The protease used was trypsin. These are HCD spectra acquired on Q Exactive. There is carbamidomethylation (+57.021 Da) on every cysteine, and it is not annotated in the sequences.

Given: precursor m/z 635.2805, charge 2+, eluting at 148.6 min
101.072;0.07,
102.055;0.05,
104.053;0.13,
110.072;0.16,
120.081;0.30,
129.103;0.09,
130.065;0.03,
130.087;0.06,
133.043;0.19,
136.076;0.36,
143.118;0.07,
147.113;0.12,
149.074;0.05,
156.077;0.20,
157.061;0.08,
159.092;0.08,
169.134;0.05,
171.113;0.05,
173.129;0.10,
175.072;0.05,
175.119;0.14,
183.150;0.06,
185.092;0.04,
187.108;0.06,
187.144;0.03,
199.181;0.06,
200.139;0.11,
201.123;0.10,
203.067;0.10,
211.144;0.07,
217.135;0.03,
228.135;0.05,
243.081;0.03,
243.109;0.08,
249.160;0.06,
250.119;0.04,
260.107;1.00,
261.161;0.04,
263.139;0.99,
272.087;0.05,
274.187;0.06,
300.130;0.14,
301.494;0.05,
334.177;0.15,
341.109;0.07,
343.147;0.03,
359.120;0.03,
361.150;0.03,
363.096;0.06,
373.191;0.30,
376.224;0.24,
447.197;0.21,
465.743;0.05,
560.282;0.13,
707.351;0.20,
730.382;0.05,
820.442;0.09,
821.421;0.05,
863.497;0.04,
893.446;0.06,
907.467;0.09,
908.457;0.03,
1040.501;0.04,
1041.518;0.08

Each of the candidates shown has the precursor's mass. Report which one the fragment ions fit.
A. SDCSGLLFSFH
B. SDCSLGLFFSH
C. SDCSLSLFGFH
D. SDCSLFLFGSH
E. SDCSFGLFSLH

D, i.e. SDCSLFLFGSH.

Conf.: 0.99
Fragment matches: 110.072 is imm H, 120.081 is imm F, 133.043 is imm C(cam), 156.077 is y1, 175.072 is a2, 203.067 is b2, 243.109 is y2, 300.130 is y3, 363.096 is b3, 447.197 is y4, 560.282 is y5, 707.351 is y6, 820.442 is y7, 907.467 is y8